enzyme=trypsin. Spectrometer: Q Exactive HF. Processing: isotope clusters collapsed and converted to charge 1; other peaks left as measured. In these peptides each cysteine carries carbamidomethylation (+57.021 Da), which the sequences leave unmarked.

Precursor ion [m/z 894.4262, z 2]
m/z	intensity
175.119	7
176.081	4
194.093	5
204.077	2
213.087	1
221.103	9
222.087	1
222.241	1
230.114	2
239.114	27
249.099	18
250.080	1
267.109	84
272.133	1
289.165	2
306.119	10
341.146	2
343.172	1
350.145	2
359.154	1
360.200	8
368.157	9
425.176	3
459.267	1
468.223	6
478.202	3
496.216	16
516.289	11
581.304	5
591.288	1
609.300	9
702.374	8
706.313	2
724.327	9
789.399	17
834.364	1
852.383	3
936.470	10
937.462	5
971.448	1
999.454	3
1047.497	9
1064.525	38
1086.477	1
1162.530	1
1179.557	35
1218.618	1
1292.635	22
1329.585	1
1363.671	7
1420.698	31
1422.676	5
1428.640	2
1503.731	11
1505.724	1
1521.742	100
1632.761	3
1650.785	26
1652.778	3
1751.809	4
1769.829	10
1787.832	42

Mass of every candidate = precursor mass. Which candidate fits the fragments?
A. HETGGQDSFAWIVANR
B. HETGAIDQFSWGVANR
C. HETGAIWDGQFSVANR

B
Ion matches (b and y): 13 for A, 26 for B and 17 for C.

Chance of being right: 99%
Annotation: 175.12 y1, 230.11 internal TGA, 239.11 a2, 249.10 b2-H2O, 267.11 b2, 272.13 y2-NH3, 289.17 y2, 343.17 y3-NH3, 350.15 b3-H2O, 359.15 internal ETGA, 360.20 y3, 368.16 b3, 425.18 b4, 459.27 y4, 468.22 a5, 478.20 b5-H2O, 496.22 b5, 516.29 y5, 581.30 a6, 591.29 b6-H2O, 609.30 b6, 702.37 y6, 706.31 b7-H2O, 724.33 b7, 789.40 y7, 834.36 b8-H2O, 852.38 b8, 936.47 y8, 999.45 b9, 1047.50 y9-NH3, 1064.53 y9, 1086.48 b10, 1162.53 y10-NH3, 1179.56 y10, 1292.64 y11, 1329.59 b12, 1363.67 y12, 1420.70 y13, 1428.64 b13, 1503.73 y14-H2O, 1521.74 y14, 1632.76 y15-H2O, 1650.79 y15